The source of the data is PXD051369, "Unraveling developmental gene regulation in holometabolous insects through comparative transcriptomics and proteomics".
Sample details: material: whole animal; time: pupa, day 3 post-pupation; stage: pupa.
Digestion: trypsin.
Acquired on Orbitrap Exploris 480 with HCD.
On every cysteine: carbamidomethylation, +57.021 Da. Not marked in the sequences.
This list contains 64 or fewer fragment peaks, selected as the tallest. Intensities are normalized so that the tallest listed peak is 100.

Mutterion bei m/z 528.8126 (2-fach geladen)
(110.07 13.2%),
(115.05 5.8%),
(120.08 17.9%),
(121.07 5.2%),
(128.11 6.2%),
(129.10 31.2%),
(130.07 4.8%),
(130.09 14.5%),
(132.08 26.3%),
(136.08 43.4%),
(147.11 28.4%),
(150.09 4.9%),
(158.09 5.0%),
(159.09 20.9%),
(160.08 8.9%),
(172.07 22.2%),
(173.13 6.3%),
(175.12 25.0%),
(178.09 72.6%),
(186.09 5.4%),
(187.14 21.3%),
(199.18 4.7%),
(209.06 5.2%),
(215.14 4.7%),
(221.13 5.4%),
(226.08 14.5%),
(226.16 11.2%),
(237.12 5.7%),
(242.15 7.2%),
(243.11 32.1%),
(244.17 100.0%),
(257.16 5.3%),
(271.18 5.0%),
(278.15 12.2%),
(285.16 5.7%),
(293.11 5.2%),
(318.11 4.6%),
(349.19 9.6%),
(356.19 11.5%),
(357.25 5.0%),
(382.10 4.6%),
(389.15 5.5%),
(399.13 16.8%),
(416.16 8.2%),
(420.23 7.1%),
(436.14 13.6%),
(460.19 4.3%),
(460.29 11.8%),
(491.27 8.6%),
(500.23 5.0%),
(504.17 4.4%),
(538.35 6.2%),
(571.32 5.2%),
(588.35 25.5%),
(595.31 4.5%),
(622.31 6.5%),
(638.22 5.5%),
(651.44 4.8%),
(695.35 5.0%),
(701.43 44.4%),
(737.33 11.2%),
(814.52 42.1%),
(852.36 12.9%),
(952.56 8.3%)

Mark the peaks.
y1 +R = 175.12; y4 +TLA = 460.29; y5 +Q = 588.35; y6 +L = 701.43; y7 +L = 814.52; b2 +NQ = 243.11; b3 +L = 356.19; y1-NH3 = 158.09; y5-NH3 = 571.32; b2-NH3 = 226.08

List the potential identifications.
* NQLLQTLAR | 99%

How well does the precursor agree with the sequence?
Error in ppm: +1.8 (calculated m/z 528.8116).